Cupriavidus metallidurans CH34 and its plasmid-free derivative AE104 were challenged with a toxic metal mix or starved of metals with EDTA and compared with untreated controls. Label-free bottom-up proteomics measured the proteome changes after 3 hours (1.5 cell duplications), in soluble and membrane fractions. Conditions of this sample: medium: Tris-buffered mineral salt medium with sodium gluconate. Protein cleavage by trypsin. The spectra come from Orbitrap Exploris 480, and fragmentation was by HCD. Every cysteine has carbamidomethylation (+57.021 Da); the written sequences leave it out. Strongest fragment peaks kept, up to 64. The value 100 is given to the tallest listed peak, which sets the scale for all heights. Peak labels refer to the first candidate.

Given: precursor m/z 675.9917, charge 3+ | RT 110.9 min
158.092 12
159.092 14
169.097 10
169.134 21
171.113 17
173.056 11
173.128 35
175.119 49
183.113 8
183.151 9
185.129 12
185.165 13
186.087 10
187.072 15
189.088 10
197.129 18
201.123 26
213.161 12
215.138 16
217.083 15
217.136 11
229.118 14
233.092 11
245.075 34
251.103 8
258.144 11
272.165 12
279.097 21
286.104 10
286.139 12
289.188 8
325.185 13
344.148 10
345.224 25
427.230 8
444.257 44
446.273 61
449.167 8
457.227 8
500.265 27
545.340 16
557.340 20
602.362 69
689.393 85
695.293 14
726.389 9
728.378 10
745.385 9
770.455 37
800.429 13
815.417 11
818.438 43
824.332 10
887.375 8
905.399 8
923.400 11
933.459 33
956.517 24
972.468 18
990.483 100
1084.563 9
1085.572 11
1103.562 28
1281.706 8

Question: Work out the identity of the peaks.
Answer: {"y1-NH3": 158.092, "int LG": 171.113, "int GD": 173.056, "y1": 175.119, "int VL-CO": 185.165, "int ST": 189.088, "int TL-H2O": 197.129, "int VL": 213.161, "int TL": 215.138, "int ES": 217.083, "int LD": 229.118, "int DE": 245.075, "a2": 251.103, "b2": 279.097, "int LGD": 286.139, "y3": 345.224, "y4": 446.273, "b4-H2O": 449.167, "int LDEV": 457.227, "y5": 545.340, "y6": 602.362, "y7": 689.393, "b6": 695.293, "y8-H2O": 800.429, "y8": 818.438, "b7": 824.332, "b8": 923.400, "y9": 933.459, "y10-H2O": 972.468, "y10": 990.483, "y11": 1103.562}

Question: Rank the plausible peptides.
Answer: YDSTLDEVLGDESGVTGLR
P(correct): 0.99
Another precursor seems to contribute: TVGIMLEPVQGEGGVIPATR/3 at m/z 675.37, with b2 201.123, b3 258.144, y4 444.257, y5 557.340, y8 770.455, y10 956.517